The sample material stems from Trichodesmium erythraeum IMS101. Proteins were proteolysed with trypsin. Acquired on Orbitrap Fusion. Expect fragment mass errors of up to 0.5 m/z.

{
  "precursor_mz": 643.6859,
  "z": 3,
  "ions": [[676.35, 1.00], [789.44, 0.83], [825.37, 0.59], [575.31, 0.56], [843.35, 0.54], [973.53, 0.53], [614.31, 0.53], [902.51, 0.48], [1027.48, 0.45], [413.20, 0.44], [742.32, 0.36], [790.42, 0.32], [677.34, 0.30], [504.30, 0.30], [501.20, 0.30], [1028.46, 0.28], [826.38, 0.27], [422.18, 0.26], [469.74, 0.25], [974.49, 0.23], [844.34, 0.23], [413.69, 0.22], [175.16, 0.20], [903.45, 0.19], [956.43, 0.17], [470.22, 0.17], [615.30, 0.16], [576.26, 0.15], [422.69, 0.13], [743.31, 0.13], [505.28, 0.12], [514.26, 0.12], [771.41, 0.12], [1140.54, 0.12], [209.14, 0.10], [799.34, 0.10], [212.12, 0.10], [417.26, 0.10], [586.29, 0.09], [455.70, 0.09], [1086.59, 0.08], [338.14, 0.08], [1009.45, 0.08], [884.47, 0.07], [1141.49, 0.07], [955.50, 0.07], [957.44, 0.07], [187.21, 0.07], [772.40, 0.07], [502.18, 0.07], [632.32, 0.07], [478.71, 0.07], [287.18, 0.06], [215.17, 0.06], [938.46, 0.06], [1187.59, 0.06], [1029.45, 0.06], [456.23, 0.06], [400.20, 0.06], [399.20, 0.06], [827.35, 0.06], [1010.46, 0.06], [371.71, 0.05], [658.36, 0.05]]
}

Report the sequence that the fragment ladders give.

The neutral mass is 1928.036 Da for the 3+ precursor at m/z 643.6859.

Here is the y series, read from the C-terminus and starting from water plus a proton (19.018):
y1 175.16: +156.14 = R
y3 417.26: +242.10 = possibly E + L/I, or K/Q + N (order not shown)
y4 504.30: +87.04 = S
y5 575.31: +71.01 = A
y6 676.35: +101.04 = T
y7 789.44: +113.09 = L/I
y8 902.51: +113.07 = L/I
y9 973.53: +71.02 = A
y10 1086.59: +113.06 = L/I
y11 1187.59: +101.00 = T
Delta mass, final y ion to intact peptide (MH+): 741.45 = residues left unassigned

b series | from N-terminus | start H+ (1.007):
b2 209.14: +208.13 = possibly A + H (order not shown)
b3 338.14: +129.00 = E
b4 501.20: +163.06 = Y
b5 614.31: +113.11 = L/I
b6 742.32: +128.01 = K/Q
b7 843.35: +101.03 = T
b8 956.43: +113.08 = L/I
b9 1027.48: +71.05 = A
b10 1140.54: +113.06 = L/I

These singly charged ions give only part of the sequence: [gap 208.13]EYL(K/Q)TLALLTAS[gap 242.10]R. Mass does not tell L from I, so L stands for either.

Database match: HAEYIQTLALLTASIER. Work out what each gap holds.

The gap of 208.13 is HA, calculated 208.096.
The gap of 242.10 is IE, calculated 242.127.
Whole peptide: calculated 1928.037 Da, measured 1928.036.

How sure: high, 99%
Peak identities: y1 (175.16) | b2 (209.14) | y2-NH3 (287.18) | b3 (338.14) | b6(2+) (371.71) | y3-H2O (399.20) | y3-NH3 (400.20) | y3 (417.26) | b7(2+) (422.18) | b8-H2O(2+) (469.74) | b4 (501.20) | b4 iso1 (502.18) | y4 (504.30) | y4 iso1 (505.28) | b9(2+) (514.26) | y5 (575.31) | y5 iso1 (576.26) | a5 (586.29) | b5 (614.31) | b5 iso1 (615.30) | y6 (676.35) | y6 iso1 (677.34) | b6 (742.32) | b6 iso1 (743.31) | y7-H2O (771.41) | y7 (789.44) | y7 iso1 (790.42) | b7-H2O (825.37) | b7 (843.35) | b7 iso1 (844.34) | y8-H2O (884.47) | y8 (902.51) | y8 iso1 (903.45) | b8-H2O (938.46) | y9-H2O (955.50) | b8 (956.43) | b8 iso1 (957.44) | y9 (973.53) | y9 iso1 (974.49) | b9-H2O (1009.45) | b9 (1027.48) | b9 iso1 (1028.46) | y10 (1086.59) | b10 (1140.54) | b10 iso1 (1141.49) | y11 (1187.59)